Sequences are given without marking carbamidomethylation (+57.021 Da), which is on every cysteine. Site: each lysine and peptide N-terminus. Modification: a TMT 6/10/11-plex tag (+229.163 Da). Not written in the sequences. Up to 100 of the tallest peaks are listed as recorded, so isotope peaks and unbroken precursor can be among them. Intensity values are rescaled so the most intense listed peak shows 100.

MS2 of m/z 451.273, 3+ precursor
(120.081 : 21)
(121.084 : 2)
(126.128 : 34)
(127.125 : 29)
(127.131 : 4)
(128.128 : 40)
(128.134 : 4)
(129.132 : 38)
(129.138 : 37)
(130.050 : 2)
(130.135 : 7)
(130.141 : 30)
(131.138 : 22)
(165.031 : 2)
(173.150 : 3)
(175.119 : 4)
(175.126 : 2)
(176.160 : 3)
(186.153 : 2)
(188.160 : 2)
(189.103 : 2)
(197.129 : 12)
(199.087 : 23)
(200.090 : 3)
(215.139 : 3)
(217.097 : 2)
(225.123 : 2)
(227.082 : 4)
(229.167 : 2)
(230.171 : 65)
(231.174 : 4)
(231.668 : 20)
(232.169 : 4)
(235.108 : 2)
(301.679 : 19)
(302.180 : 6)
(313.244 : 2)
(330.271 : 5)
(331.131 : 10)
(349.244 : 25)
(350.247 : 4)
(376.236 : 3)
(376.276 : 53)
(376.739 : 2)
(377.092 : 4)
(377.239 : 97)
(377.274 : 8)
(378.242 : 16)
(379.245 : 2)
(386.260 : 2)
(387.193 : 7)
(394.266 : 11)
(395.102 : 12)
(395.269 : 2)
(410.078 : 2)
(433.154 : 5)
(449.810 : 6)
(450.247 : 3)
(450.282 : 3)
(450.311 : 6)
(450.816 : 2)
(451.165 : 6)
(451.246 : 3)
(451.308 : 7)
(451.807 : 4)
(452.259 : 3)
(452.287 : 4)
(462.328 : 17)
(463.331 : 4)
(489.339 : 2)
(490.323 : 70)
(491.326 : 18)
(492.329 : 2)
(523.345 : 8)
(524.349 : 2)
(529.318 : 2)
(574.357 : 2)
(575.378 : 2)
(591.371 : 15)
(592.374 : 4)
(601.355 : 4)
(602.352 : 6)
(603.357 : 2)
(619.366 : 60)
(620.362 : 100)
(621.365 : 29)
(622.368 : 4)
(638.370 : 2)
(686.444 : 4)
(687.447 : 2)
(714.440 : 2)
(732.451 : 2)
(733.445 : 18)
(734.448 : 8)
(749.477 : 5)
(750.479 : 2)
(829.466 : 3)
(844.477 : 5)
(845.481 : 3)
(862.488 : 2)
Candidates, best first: {"M(+15.99)FLLEPK": "doubtful", "RQAGWFK isolated at M+1": "doubtful"}
Another sequence also explains some of the peaks.
Peak annotations for the first candidate: 230.17 = whole tag; 619.37 = b3-H2O; 376.28 = y1; 128.13 = tag reporter; 129.13 = tag reporter; 129.14 = tag reporter; 126.13 = tag reporter; 130.14 = tag reporter; 127.13 = tag reporter; 131.14 = tag reporter; 120.08 = Imm-F; 301.68 = y3^2; 130.14 = tag reporter; 602.35 = y3; 302.18 = y3^2+i; 686.44 = b4-CH4SO; 231.17 = whole tag+i; 128.13 = tag reporter; 127.13 = tag reporter; 732.45 = b4-H2O; 121.08 = Imm-F+i; 687.45 = b4-CH4SO+i; 603.36 = y3+i

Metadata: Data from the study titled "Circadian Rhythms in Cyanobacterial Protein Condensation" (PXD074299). organism=Synechococcus elongatus PCC 7942 = FACHB-805. Experimental condition: strain: PCC 7942; time: dusk; extract: soluble supernatant fraction. Protease: trypsin. Acquired on Orbitrap Fusion Lumos with HCD.